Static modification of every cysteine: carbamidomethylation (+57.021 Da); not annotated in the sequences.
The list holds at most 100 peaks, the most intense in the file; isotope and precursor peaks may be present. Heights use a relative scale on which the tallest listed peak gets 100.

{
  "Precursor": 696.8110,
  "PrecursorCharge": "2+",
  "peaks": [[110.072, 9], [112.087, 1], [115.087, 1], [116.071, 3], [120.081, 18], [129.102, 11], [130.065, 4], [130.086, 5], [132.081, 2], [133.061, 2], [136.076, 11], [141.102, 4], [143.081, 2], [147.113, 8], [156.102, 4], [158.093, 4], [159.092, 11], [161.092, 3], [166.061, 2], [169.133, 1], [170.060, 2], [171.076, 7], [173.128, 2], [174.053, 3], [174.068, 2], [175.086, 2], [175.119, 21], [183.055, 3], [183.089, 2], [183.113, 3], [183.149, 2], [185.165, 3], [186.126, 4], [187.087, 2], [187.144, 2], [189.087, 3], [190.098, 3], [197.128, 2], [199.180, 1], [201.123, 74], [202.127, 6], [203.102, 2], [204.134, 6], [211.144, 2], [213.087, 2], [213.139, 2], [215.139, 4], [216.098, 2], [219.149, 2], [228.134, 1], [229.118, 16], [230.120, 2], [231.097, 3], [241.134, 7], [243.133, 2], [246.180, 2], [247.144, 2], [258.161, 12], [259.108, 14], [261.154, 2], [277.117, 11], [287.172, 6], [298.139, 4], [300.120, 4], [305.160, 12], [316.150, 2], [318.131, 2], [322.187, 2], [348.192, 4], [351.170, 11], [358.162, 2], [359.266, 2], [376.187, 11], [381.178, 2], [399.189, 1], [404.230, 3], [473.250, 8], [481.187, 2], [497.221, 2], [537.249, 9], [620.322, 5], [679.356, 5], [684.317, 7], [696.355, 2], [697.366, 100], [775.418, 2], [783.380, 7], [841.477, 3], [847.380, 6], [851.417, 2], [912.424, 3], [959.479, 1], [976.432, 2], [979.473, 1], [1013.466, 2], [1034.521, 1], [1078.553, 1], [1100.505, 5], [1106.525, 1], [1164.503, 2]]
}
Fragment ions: 120.08 imm. F, 129.10 y1-H2O, 130.09 y1-NH3, 136.08 imm. Y, 147.11 y1, 159.09 imm. W, 201.12 a2, 202.13 a2 13C, 204.13 y2, 229.12 b2, 230.12 b2 13C, 287.17 y3-CH4SO, 298.14 b3-H2O, 300.12 internal STE-H2O, 316.15 b3, 318.13 internal STE, 351.17 y3, 399.19 b4-H2O, 473.25 y4-CH4SO, 481.19 internal FWM(+15.99), 497.22 internal YFW, 537.25 y4, 620.32 y5-CH4SO, 684.32 y5, 783.38 y6-CH4SO, 847.38 y6, 912.42 y7-CH4SO, 976.43 y7, 1013.47 y8-CH4SO, 1100.51 y9-CH4SO, 1164.50 y9
ID: DISTEYFWM(+15.99)GK (99%)
PTMs: oxidation on M9
Molecular formula: C64H89N13O20S
Calculated monoisotopic mass: 1391.6068 Da
Precursor error: +0.5 ppm
Matched intensity: 43%
Cleavages seen: 9 of 10
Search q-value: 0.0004
Measured neutral mass: 1391.607 Da
Order not fixed by the main ion series: D1-I2

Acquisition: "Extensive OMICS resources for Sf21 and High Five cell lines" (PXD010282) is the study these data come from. Organisms in this study: Spodoptera frugiperda and Trichoplusia ni. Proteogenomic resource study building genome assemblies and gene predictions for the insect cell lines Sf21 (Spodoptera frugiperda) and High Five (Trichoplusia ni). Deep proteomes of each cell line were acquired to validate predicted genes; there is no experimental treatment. The sample: strain: Sf21; material: cells; extract: tryptic peptides, high pH reversed-phase prefractionated; method: MaxQuant Andromeda peak list, HCD FTMS. Proteolysis: trypsin. Note that fragments of known charge are reported as if singly charged.